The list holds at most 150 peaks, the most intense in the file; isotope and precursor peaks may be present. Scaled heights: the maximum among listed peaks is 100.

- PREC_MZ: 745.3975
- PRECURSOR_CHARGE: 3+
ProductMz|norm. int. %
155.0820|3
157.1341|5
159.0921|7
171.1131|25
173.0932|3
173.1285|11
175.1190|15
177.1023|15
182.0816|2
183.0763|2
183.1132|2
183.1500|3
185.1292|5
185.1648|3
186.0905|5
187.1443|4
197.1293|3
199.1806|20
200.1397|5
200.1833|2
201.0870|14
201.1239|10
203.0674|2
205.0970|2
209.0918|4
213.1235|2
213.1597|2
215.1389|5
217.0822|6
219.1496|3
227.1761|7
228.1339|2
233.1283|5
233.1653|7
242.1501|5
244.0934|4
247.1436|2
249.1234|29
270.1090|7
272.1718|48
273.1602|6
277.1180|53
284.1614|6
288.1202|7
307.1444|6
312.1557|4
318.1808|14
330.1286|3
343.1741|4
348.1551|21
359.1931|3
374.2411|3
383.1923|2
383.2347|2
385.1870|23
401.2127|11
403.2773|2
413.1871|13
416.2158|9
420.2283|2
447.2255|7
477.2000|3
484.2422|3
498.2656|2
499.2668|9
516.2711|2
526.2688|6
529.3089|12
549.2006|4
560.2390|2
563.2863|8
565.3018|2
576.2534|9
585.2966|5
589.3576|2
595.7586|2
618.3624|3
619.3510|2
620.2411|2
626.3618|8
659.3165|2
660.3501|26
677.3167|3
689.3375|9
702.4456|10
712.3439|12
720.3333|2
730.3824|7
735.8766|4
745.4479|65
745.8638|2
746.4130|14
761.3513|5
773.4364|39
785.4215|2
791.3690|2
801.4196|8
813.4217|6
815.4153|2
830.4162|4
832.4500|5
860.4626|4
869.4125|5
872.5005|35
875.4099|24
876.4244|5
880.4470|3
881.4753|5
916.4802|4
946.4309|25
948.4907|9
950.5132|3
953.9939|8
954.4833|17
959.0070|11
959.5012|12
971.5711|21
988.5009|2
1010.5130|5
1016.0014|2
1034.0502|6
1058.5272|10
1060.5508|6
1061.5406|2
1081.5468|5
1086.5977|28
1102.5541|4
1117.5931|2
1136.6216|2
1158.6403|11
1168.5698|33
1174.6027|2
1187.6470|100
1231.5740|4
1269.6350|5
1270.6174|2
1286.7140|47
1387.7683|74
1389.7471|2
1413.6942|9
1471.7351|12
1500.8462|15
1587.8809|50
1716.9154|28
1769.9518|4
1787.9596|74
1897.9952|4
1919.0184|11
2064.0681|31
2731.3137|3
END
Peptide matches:
#1 AVFEAESLTVTDVVIMKEPR, 99%
Molecular formula: C99H164N24O32S
Precursor error: +1.9 ppm
Explained peaks: b2 = 171.1131, int(EA-CO) = 173.0932, int(SL-CO) = 173.1285, y1 = 175.1190, int(EA-H2O) = 183.0763, int(SL-H2O) = 183.1132, int(VI-CO) = 185.1648, int(LT-CO) = 187.1443, int(LT-H2O) = 197.1293, int(EA) = 201.0870, int(SL) = 201.1239, int(VI) = 213.1597, int(LT) = 215.1389, int(ES) = 217.0822, int(VF-CO) = 219.1496, int(VF) = 247.1436, int(FE-CO) = 249.1234, int(AES-H2O) = 270.1090, y2 = 272.1718, int(FE) = 277.1180, int(AES) = 288.1202, b3 = 318.1808, int(EAE) = 330.1286, int(FEA) = 348.1551, y3 = 401.2127, b4 = 447.2255, int(FEAE) = 477.2000, y4 = 529.3089, y5 = 660.3501, y6 = 773.4364, y7 = 872.5005, y17 2+ = 959.0070, y17 2+ isotope = 959.5012, y8 = 971.5711, y9 = 1086.5977, p 2+ = 1117.5931, y10 = 1187.6470, y11 = 1286.7140, y12 = 1387.7683, y13 = 1500.8462, y14 = 1587.8809, y15 = 1716.9154, y16-H2O = 1769.9518, y16 = 1787.9596, y18 = 2064.0681

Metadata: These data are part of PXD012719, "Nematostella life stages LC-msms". Material from Nematostella vectensis was analysed. Peptides were produced with trypsin as the protease. Spectra were acquired on Q Exactive. Fragment m/z values are singly charged equivalents where a charge could be assigned, and as recorded otherwise.